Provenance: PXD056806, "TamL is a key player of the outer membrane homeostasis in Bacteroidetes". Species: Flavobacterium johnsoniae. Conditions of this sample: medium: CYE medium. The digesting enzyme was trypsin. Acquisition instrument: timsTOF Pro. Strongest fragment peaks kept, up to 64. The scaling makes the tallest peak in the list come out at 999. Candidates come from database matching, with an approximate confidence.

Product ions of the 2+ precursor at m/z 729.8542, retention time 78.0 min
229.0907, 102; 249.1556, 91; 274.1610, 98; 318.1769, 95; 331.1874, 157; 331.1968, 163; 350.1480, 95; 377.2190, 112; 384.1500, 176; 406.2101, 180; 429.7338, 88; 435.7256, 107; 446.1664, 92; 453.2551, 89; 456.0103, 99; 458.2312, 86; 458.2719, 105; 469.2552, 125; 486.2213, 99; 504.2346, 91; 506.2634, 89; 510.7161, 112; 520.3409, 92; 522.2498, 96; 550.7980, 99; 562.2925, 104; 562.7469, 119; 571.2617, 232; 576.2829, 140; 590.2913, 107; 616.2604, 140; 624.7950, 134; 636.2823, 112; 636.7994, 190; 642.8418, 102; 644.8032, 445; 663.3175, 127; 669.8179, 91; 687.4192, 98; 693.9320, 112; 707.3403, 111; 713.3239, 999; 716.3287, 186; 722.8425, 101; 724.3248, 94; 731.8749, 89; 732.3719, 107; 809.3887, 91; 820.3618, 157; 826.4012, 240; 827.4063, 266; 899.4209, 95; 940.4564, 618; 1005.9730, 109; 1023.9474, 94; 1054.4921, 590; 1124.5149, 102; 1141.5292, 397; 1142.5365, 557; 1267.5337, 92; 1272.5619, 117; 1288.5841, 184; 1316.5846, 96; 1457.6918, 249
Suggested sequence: GIFSNNLDEFFR
Reliability: secure, 99%
Modifications: none | Chemical formula: C67H95N17O20 | Precursor error: -0.1 ppm | Share of listed intensity explained: 48% | Bonds covered: 7 of 11 | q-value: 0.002 | Protein: Polyphosphate kinase (ppk, A0A1M5IBI1) | Termini: one end was not made by the enzyme | Order not fixed by the main ion series: G1-I2, D8-E9, F10-R12
Peak assignments:
ion	m/z
y5	713.32
y7	940.46
y8	1054.49
y9 M+1	1142.54
y10^2	644.80
y9	1141.53
y6	826.40
y9^2	571.26
y10	1288.58
b6-NH3	616.26
y3	469.26
y9-NH3^2	562.75
y10-NH3^2	636.28
NN internal	229.09
y9-NH3	1124.51
b3	318.18
y6-NH3	809.39